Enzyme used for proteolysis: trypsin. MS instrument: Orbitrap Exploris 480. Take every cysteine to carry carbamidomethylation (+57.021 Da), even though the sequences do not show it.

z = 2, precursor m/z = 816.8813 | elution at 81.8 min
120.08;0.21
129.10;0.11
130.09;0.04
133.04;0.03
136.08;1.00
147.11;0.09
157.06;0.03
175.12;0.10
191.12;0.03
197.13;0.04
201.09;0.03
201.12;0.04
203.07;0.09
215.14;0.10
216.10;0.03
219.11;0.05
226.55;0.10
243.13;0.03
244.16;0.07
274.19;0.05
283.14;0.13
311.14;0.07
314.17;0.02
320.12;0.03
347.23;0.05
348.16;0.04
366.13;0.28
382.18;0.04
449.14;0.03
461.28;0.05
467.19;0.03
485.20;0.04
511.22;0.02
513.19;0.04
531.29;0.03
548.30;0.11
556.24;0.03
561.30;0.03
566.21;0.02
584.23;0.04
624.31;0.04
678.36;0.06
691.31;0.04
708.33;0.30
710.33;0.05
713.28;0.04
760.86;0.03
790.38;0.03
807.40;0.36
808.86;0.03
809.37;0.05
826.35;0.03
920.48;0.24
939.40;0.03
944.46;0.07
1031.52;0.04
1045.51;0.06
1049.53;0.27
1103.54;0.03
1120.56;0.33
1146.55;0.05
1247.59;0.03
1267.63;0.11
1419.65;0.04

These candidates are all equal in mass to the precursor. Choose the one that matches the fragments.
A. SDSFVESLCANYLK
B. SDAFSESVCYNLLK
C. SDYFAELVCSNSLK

C. The b and y ions that match come to 2 for A, 2 for B and 15 for C.

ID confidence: confident
Peak identities: y1+ = 147.11; y3+ = 347.23; y5+ = 548.30; y6+ = 708.33; y7+ = 807.40; y8+ = 920.48; y9+ = 1049.53; y10+ = 1120.56; y11+ = 1267.63; b2+ = 203.07; b3+ = 366.13; b4+ = 513.19; b5+ = 584.23; b6+ = 713.28; b7+ = 826.35; y1-H2O+ = 129.10; y1-NH3+ = 130.09; y6-NH3+ = 691.31; y7-NH3+ = 790.38; y9-H2O+ = 1031.52; y10-NH3+ = 1103.54; a4+ = 485.20; a5+ = 556.24; int. FA-CO = 191.12; int. AE = 201.09; int. SL = 201.12; int. EL-CO = 215.14; int. FA = 219.11; int. EL = 243.13; int. YF-CO = 283.14; int. YF = 311.14; int. AEL = 314.17; int. YFA = 382.18; int. CSNS = 449.14; int. YFAE = 511.22; imm. F = 120.08; imm. C(cam) = 133.04; imm. Y = 136.08